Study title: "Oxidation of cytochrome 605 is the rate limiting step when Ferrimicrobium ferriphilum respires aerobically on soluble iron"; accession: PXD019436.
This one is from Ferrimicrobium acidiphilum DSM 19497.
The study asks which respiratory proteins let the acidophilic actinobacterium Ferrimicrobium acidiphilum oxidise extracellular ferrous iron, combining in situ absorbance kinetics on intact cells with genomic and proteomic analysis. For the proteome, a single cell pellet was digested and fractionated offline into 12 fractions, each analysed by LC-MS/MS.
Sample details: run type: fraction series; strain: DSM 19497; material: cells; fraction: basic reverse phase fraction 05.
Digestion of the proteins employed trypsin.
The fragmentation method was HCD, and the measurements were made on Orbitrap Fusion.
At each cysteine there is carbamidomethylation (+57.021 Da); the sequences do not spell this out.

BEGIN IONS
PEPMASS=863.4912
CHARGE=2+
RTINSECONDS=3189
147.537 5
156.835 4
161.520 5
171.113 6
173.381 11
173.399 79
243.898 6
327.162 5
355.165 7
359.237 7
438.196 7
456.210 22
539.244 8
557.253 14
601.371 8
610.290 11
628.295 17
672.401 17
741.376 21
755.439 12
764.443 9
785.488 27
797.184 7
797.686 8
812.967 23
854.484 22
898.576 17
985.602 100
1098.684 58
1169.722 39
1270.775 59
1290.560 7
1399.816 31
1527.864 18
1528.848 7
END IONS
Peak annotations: 359.237 y3 +IAR; 601.371 y5 +EI; 672.401 y6 +A; 785.488 y7 +L; 898.576 y8 +I; 985.602 y9 +S; 1098.684 y10 +I; 1169.722 y11 +A; 1270.775 y12 +T; 1399.816 y13 +E; 1527.864 y14 +Q; 764.443 y14++; 812.967 y15++ +P; 327.162 b3 +TPQ; 456.210 b4 +E; 557.253 b5 +T; 628.295 b6 +A; 741.376 b7 +I; 755.439 y14-H2O++; 438.196 b4-H2O; 539.244 b5-H2O; 610.290 b6-H2O; 171.113 a2; 854.484 precursor-H2O++
Assignment: TPQETAISILAEIIAR
Confidence: 99%
Modifications: none
Share of listed intensity explained: 79%
Cleavages seen: 12 of 15
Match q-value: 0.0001
Stretches of unproven order: E12-I13, I14-R16